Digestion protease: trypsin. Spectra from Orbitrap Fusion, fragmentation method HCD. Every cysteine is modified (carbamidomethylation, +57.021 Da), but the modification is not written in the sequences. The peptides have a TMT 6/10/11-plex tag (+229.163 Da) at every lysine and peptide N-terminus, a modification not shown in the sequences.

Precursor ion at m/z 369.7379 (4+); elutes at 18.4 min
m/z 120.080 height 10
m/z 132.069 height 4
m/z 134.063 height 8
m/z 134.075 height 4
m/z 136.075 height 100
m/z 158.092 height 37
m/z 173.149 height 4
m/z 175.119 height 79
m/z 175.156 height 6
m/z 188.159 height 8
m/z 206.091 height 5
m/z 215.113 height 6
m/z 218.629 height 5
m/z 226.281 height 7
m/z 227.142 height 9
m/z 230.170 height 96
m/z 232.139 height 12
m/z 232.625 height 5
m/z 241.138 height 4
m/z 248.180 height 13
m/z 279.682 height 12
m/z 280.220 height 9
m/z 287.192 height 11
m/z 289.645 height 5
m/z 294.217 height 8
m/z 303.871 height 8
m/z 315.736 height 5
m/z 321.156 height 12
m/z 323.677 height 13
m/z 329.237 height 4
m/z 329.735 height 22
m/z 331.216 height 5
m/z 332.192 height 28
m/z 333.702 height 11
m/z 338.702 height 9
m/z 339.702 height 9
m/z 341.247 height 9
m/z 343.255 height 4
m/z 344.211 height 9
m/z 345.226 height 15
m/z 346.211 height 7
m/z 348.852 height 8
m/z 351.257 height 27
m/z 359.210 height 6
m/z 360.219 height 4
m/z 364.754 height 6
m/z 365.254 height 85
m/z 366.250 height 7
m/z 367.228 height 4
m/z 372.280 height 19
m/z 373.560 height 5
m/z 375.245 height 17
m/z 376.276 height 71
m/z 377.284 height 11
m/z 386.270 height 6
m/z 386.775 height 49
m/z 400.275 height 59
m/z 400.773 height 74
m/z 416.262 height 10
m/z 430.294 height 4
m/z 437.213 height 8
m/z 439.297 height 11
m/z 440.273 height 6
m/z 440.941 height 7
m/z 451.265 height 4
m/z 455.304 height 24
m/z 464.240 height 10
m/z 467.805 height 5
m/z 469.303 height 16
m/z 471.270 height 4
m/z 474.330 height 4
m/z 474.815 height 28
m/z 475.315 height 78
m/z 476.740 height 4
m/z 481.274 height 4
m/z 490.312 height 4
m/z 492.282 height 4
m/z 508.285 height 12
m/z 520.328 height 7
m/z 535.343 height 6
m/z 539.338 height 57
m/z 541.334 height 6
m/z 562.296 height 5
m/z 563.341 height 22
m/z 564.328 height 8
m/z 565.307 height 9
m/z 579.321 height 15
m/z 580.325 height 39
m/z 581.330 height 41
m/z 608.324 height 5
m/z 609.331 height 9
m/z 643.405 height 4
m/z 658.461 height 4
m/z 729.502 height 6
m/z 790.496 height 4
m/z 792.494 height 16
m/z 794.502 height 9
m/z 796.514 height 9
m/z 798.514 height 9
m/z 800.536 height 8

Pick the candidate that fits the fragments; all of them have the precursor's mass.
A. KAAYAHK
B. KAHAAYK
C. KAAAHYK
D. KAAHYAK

Answer: C (KAAAHYK).

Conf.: confident, 99%
Identified fragments: 376.276 is y1, 539.338 is y2, 338.702 is y3++, 294.217 is b1++, 658.461 is b2, 329.735 is b2++, 729.502 is b3, 365.254 is b3++, 800.536 is b4, 400.773 is b4++, 469.303 is b5++, 136.075 is Y immonium, 230.170 is cleaved tag